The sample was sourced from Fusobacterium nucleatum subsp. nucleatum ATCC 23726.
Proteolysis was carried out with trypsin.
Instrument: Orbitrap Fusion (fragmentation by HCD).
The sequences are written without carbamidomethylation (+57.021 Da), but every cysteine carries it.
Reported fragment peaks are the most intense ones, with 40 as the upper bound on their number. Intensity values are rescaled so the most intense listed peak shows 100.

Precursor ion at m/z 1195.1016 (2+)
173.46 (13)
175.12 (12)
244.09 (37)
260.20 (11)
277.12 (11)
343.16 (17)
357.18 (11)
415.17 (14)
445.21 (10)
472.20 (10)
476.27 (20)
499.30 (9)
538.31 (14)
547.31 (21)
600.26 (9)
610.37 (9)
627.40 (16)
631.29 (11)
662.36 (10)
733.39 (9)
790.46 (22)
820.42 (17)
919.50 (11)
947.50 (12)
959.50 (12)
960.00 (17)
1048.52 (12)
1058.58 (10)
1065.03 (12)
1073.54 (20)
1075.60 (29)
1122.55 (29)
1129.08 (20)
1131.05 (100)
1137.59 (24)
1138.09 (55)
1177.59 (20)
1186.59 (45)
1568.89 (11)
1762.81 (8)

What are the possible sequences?
#1 DQVEQWNSVLDREYPNLRK: near certain, 99%

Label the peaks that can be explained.
y5 627.40 | y6 790.46 | y7 919.50 | y8 1075.60 | y15++ 959.50 | y18++ 1137.59 | b2 244.09 | b3 343.16 | b4 472.20 | b5 600.26 | b14 1762.81 | y5-NH3 610.37 | y8-NH3 1058.58 | y18-NH3++ 1129.08 | parent-NH3++ 1186.59 | int. QVE 357.18 | y15++ iso1 960.00 | y18++ iso1 1138.09